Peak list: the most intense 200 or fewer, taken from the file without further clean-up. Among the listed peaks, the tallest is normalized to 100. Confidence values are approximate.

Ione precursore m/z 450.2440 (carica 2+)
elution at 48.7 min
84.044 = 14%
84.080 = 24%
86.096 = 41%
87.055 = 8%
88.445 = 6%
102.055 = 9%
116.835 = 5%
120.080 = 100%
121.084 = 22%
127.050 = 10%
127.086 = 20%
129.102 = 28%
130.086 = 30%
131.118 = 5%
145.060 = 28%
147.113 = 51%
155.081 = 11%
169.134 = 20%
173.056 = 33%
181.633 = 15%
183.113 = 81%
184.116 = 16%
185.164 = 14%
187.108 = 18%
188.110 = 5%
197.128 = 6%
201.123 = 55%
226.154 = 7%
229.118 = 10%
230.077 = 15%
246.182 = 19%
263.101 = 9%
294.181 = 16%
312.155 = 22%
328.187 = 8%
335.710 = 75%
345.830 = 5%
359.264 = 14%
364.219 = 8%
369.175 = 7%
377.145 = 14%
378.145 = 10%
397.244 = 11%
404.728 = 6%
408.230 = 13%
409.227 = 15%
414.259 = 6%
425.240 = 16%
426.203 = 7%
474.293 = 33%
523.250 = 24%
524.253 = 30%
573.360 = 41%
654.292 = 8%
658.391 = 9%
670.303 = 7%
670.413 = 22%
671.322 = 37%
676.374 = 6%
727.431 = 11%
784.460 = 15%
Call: N(deam)GGPVDIVK
Reliability: 99%
Other contenders: -
Formula: C39H66N10O14
Monoisotopic mass: 898.4760 Da
Mass error: -2.8 ppm
Share of listed intensity explained: 45%
Residues whose order the peaks leave open: none
Explained peaks:
mz,ion
147.113,y1+
246.182,y2+
359.264,y3+
474.293,y4+
573.360,y5+
670.413,y6+
335.710,y6++
727.431,y7+
364.219,y7++
784.460,y8+
173.056,b2+
230.077,b3+
426.203,b5+
129.102,y1-H2O+
130.086,y1-NH3+
145.060,a2+
312.155,internal PVD
328.187,internal VDI
369.175,internal GPVD
425.240,internal PVDI
84.080,immonium K-NH3
86.096,immonium L/I

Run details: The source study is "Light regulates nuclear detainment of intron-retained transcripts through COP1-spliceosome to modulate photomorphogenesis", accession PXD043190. This one is from Arabidopsis thaliana. The sample: genotype: DCS2 overexpression (YFP tag); treatment: immunoprecipitation bait DCS2 (YFP tag). The protease used was trypsin. Fragmentation: HCD; instrument: Orbitrap Fusion.